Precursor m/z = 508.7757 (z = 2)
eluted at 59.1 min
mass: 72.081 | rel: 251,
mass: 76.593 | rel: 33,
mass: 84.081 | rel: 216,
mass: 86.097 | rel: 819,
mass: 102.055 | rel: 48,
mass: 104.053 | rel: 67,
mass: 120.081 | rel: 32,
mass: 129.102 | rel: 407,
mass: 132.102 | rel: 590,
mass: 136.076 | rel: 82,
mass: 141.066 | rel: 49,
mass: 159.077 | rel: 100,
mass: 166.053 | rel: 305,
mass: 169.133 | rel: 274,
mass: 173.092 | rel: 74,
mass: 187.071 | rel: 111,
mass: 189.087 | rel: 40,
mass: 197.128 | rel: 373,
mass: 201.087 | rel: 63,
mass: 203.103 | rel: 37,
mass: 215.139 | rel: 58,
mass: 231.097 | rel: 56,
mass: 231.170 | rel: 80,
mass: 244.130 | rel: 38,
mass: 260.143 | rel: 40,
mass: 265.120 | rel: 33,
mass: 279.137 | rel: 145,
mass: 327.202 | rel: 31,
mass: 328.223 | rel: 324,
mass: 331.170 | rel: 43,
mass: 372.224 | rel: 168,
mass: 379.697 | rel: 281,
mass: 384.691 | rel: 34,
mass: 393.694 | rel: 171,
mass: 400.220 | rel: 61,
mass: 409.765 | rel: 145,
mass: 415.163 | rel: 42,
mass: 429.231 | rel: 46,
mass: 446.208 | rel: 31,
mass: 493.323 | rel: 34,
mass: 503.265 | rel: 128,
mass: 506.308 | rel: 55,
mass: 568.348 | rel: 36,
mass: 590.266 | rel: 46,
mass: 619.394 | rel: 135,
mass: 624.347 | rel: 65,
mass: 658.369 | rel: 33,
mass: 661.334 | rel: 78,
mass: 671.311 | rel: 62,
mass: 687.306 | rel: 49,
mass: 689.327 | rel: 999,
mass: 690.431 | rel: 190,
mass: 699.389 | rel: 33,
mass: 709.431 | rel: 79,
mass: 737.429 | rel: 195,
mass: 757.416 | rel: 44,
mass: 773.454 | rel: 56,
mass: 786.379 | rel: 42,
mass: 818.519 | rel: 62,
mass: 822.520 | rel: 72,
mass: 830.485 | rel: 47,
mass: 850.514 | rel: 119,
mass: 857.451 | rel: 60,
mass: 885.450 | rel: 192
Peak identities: 132.10 [y(1) +L], 231.17 [y(2) +V], 328.22 [y(3) +P], 830.49 [y(8)], 187.07 [b(2) +GE], 446.21 [b(4) +MK], 590.27 [b(6) +SG], 689.33 [b(7) +V], 786.38 [b(8) +P], 393.69 [b(8)^2], 885.45 [b(9) +V], 384.69 [b(8)-18^2], 159.08 [a(2)], 661.33 [a(7)], 857.45 [a(9)], 169.13 [int VP-28], 197.13 [int VP], 244.13 [int SGV], 260.14 [int MK], 372.22 [int KSGV], 72.08 [immonium V], 84.08 [immonium K-17], 86.10 [immonium L/I], 102.06 [immonium E], 104.05 [immonium M]
Candidates:
#1 GEMKSGVPVL, 99%
Elemental formula: C44H77N11O14S | Theoretical neutral mass: 1015.5372 Da | Precursor error: -0.4 ppm | Explained intensity: 60% | Bonds covered: 6 of 9 | Protein: Programmed cell death protein 4 (PDCD4, Q53EL6) | Residues: 194-203 | Protein's organism: Homo sapiens | Residues whose order the peaks leave open: G1-E2, M3-K4, S5-G6

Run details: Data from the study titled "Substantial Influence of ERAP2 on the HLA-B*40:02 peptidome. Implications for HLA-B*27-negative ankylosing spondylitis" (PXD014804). The sample was taken from Homo sapiens. No protease step here; the peptides were measured undigested. Tandem mass spectra were obtained on Q Exactive by means of HCD fragmentation.